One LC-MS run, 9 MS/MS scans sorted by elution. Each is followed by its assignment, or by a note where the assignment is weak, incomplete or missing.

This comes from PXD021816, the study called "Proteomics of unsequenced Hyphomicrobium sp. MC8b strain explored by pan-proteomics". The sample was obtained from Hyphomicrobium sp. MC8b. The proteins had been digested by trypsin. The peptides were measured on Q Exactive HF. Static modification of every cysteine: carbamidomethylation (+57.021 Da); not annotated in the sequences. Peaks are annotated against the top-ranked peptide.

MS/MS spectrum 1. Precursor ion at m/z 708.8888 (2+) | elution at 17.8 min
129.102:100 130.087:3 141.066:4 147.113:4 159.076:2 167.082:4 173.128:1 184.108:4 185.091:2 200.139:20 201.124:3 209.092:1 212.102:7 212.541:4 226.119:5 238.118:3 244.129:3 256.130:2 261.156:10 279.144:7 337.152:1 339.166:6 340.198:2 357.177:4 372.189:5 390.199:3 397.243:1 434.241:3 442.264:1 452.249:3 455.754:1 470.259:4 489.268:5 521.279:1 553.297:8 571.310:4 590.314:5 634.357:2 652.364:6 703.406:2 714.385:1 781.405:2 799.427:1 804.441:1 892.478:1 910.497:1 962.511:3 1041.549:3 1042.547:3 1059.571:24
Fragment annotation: no ion series assigned
Candidate peptides: unidentified

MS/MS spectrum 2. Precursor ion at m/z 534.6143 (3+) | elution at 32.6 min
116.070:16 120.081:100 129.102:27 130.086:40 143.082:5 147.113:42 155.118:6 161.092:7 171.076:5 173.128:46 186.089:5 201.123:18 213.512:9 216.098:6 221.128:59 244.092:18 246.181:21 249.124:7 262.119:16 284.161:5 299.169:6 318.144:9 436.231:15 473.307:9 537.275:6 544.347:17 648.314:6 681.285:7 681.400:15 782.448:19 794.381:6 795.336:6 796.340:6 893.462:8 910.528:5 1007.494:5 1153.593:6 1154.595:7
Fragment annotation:
  120.08 imm(F)
  221.13 int TF-CO
  173.13 a2
  147.11 y1
  130.09 y1-NH3
  129.10 y1-H2O
  246.18 y2
  782.45 y7
  201.12 b2
  244.09 int NE
  544.35 y5
  262.12 int FN
  436.23 int HANL
  681.40 y6
  473.31 y4
  249.12 int TF
  1154.60 y10 M+1
  1153.59 y10
  299.17 int ANL
  216.10 int NE-CO
  186.09 int AN
  284.16 b3-H2O
Candidate peptides:
1. ISTFNEQTHANLVK: 0.85
Elemental formula: C70H112N20O23

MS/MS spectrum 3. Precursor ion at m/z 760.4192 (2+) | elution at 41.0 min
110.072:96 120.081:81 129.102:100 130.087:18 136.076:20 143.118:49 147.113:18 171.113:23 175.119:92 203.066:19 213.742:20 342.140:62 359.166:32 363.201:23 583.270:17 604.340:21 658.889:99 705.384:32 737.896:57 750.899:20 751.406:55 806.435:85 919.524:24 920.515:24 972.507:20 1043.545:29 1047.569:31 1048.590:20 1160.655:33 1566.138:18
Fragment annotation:
  658.89 y12++
  175.12 y1
  806.44 y8
  342.14 b3-NH3
  751.41 precursor-NH3++
  1160.66 y11
  705.38 y7
  359.17 b3
  1047.57 y10
  1043.55 b10
  919.52 y9
  363.20 y3
  604.34 y6
  972.51 b9
  750.90 precursor-H2O++
  203.07 b2
Candidate peptides:
1. SDRLQLTTGALSTR isolated at M+1: 0.99
Elemental formula: C62H111N21O23

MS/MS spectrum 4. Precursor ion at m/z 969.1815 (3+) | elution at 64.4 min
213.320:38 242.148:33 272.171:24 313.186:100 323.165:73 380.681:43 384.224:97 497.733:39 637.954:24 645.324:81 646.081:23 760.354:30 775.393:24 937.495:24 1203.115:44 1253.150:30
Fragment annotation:
  313.19 b3
  384.22 b4
  645.32 y5
  323.17 y5++
  1203.12 y21-NH3++
  380.68 y6++
  497.73 y8++
  242.15 int LQ
  760.35 y6
  272.17 y2
Candidate peptides:
1. ALQAVGFQITSIRDVTPIPHN(+0.98)GCRPR isolated at M+1: 0.60

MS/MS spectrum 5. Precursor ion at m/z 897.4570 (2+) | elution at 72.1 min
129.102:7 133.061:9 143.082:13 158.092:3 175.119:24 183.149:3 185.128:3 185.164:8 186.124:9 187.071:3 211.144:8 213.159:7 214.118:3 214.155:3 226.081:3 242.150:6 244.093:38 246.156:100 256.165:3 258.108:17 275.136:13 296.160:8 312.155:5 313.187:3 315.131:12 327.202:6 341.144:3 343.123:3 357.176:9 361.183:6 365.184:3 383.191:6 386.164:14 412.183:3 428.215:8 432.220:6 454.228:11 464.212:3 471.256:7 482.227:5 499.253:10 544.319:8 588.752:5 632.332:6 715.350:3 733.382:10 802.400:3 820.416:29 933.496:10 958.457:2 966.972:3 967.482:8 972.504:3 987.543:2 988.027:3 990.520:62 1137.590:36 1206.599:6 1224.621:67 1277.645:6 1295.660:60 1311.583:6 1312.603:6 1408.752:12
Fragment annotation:
  246.16 y2
  990.52 y10
  244.09 int DQ
  1137.59 y11
  820.42 y8
  175.12 y1
  258.11 int ADA
  315.13 b3
  933.50 y9
  733.38 y7
  357.18 int DQL
  428.22 b4
  471.26 int QLQT
  242.15 int QL
  632.33 y6
  361.18 y3
  432.22 y4
  158.09 y1-NH3
  187.07 b2
  972.50 y10-H2O
  214.16 int QL-CO
  802.40 y8-H2O
Candidate peptides:
1. ADQLQTFGLSTTVADAR: 0.99
Elemental formula: C76H124N22O28
Specificity: one end was not made by the enzyme

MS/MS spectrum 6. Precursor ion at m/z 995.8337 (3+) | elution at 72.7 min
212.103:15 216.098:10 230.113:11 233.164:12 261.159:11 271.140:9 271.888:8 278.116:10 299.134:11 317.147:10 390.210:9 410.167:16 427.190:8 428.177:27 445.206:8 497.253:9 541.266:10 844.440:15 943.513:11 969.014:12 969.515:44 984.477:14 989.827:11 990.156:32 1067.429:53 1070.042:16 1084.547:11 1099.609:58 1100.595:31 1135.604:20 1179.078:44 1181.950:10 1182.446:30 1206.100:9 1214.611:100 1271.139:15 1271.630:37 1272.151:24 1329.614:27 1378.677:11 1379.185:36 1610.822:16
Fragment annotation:
  1214.61 y12
  1179.08 y23++
  1271.63 y25++ M+1
  1379.19 y27++ M+1
  990.16 precursor-NH3+++
  428.18 b4-NH3
  1070.04 y21++
  1610.82 y16
  212.10 b2-H2O
  1271.14 y25++
  969.01 y19++
  299.13 b3-H2O
  230.11 b2
  1378.68 y27++
  989.83 precursor-H2O+++
  216.10 int SQ
  541.27 b5-NH3
  317.15 b3
  1206.10 y24-NH3++
  497.25 y5
  427.19 b4-H2O
  445.21 b4
Candidate peptides:
1. QTSQIASMSDVARPAIDD(+14.02)GTVFAIGHAGR: 0.25
2. QTSQIASMSDVARPAID(+14.02)DGTVFAIGHAGR: 0.10

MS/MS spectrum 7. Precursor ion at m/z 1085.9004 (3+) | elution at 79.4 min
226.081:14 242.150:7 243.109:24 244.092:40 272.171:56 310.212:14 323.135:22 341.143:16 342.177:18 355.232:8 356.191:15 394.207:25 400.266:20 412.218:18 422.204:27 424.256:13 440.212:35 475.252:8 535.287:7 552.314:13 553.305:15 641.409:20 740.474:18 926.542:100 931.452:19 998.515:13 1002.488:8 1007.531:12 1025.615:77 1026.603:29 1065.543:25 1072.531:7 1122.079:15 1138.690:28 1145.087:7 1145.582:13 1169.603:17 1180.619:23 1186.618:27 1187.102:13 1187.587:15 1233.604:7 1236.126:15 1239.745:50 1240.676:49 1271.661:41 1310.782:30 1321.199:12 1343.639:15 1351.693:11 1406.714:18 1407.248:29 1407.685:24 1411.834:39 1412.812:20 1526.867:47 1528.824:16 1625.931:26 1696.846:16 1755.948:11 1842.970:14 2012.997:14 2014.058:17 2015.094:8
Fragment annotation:
  926.54 y8
  272.17 y2
  244.09 b2
  440.21 b4
  422.20 b4-H2O
  323.14 b3-H2O
  641.41 y5
  400.27 y3
  740.47 y6
  342.18 int NQV
  412.22 a4
  1528.82 y14
  341.14 b3
  356.19 int INQ
  553.31 b5
  310.21 int PVI
  226.08 b2-H2O
  424.26 int NPVI
  552.31 int PVINQ
  1072.53 y20++
  535.29 b5-H2O
Candidate peptides:
1. ENPVINQVAFEGNSEVDTATLTGEVQLKPR: 0.90
Elemental formula: C140H227N39O50

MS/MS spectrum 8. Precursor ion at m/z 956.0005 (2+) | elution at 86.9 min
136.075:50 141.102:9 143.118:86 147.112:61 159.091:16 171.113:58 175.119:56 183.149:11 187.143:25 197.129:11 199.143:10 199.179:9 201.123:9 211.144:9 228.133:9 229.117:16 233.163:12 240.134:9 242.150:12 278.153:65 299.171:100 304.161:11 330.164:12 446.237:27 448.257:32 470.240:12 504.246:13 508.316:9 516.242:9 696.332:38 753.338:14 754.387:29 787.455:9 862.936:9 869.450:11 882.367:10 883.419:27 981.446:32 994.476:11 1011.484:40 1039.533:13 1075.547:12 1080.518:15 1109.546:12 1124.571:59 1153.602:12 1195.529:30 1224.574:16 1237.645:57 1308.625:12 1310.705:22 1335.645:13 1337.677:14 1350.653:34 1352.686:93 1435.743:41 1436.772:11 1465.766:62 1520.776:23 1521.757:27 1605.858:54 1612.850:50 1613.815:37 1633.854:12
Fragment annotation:
  299.17 b3
  1352.69 y12
  143.12 a2
  278.15 y2
  1465.77 y13
  147.11 y1
  1124.57 y10
  171.11 b2
  1237.65 y11
  1605.86 a15
  1612.85 y14
  1011.48 y9
  1350.65 b12
  448.26 y4
  883.42 y8
  446.24 b4
  1520.78 b14
  229.12 int LD
  1335.65 y12-NH3
  504.25 int QFLD
  1633.85 b15
  242.15 int LQ
  994.48 y9-NH3
  228.13 int NI
  201.12 int LD-CO
Candidate peptides:
1. GLQFLDLIQEGNIGLMK + a sodium ion in place of a proton (+21.982 Da) (site open): 0.90

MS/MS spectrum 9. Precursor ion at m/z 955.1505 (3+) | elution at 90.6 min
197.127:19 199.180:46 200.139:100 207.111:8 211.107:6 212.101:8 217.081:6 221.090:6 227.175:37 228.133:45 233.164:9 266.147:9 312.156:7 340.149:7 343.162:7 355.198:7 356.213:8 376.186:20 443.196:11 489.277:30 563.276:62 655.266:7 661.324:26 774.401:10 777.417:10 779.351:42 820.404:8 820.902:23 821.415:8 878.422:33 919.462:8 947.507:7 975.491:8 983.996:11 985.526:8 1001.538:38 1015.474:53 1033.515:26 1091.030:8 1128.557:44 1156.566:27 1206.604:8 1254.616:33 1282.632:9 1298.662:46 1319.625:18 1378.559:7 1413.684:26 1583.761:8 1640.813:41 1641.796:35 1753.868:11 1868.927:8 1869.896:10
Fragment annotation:
  200.14 a2
  563.28 y4
  1015.47 y8
  199.18 int LL-CO
  1298.66 y11
  228.13 b2
  1128.56 y9
  779.35 y6
  1640.81 y15
  227.18 int LL
  878.42 y7
  1413.68 y12
  376.19 int FID
  1319.63 b13-H2O
  1868.93 y17
  312.16 b3-NH3
  343.16 int DLGG
  211.11 b2-NH3
  217.08 int TD
  221.09 int YG
Candidate peptides:
1. NITDYGAFIDLGGIDGLLHVTDMAWR: 0.90
Elemental formula: C129H195N33O39S